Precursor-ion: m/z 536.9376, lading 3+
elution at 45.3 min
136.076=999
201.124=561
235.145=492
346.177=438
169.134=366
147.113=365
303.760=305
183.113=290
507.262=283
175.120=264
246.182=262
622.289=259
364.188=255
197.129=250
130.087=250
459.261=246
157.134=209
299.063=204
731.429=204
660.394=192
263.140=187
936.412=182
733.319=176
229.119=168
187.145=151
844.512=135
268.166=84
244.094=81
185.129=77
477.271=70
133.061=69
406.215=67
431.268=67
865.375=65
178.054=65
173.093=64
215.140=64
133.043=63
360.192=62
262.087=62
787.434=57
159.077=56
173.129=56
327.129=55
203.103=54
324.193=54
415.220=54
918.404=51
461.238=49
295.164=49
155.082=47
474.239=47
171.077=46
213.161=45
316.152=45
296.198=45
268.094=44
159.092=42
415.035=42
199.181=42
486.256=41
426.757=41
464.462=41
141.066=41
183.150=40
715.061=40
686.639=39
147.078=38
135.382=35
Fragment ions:
* 147.113 = y1
* 246.182 = y2
* 406.215 = y3
* 507.262 = y4
* 622.289 = y5
* 865.375 = y7
* 936.412 = y8
* 263.140 = b2
* 364.188 = b3
* 477.271 = b4
* 130.087 = y1-NH3
* 733.319 = y6-NH3
* 918.404 = y8-H2O
* 346.177 = b3-H2O
* 459.261 = b4-H2O
* 235.145 = a2
* 169.134 = int(PV-CO)
* 173.129 = int(VT-CO)
* 183.113 = int(VT-H2O)
* 187.145 = int(TL-CO)
* 197.129 = int(PV)
* 201.124 = int(VT)
* 215.140 = int(TL)
* 244.094 = int(DQ)
* 262.087 = int(TC(cam))
* 268.166 = int(PVA)
* 133.043 = immonium C(cam)
* 136.076 = immonium Y
Likeliest peptide: YVTLPVADQDTC(cam)VK
ID confidence: confident, 99%
Formula: C70H113N17O24S; Precursor mass error: +2.8 ppm; Cleavages seen: 10 of 13; Protein: Haptoglobin (LOC100067869, F6XWM5); Organism: Equus caballus; Order not fixed by the main ion series: Y1-V2, P5-V6, D8-Q9

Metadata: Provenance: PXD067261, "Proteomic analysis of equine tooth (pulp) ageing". Source organism: Equus caballus. Recorded for this sample: material: dental pulp of cheek tooth; extract: guanidine hydrochloride extract. Enzyme: trypsin. Run on Q Exactive HF.